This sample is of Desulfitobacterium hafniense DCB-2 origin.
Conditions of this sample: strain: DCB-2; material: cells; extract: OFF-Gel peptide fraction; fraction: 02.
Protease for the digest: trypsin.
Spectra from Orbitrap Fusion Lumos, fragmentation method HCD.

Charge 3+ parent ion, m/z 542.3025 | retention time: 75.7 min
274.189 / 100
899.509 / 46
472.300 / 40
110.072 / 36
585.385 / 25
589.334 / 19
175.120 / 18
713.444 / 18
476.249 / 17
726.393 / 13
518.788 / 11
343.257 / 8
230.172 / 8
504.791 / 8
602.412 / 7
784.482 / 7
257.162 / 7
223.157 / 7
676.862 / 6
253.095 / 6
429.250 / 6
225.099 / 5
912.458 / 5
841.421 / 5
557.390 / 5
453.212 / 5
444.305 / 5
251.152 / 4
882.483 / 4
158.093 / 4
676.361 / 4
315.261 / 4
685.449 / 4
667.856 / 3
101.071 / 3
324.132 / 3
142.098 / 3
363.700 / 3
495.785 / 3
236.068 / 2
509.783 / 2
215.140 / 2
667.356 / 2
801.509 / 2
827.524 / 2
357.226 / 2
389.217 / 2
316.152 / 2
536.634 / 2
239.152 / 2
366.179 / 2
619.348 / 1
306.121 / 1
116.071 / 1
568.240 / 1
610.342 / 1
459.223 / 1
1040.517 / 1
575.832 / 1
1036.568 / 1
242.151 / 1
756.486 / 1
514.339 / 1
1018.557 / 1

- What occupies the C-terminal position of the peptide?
  R = arginine.

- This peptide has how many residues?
  Its length is 12 residues.

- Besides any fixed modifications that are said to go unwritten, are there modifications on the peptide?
  Yes, namely a TMT 6/10/11-plex tag on the N-terminus.

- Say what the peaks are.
  175.120 y1 +R | 274.189 y2 +V | 389.217 y3 +D | 476.249 y4 +S | 589.334 y5 +I | 726.393 y6 +H | 363.700 y6^2 | 841.421 y7 +D | 912.458 y8 +A | 1040.517 y9 +Q | 343.257 b1 +(+229.16)-L | 472.300 b2 +E | 585.385 b3 +L | 713.444 b4 +Q | 784.482 b5 +A | 899.509 b6 +D | 1036.568 b7 +H | 518.788 b7^2 | 676.361 b10^2 +ISD | 158.093 y1-NH3 | 257.162 y2-NH3 | 459.223 y4-NH3 | 882.483 b6-NH3 | 1018.557 b7-H2O | 509.783 b7-H2O^2 | 667.356 b10-H2O^2 | 315.261 a1 | 444.305 a2 | 557.390 a3 | 685.449 a4 | 756.486 a5 | 223.157 int(HI-CO) | 225.099 int(DH-CO) | 242.151 int(LQ) | 251.152 int(HI) | 253.095 int(DH) | 316.152 int(ISD) | 324.132 int(ADH) | 366.179 int(DHI) | 453.212 int(DHIS) | 101.071 imm. Q | 110.072 imm. H | 230.172 cleaved tag

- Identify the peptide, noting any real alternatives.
  (+229.16)-LELQADHISDVR, 0.99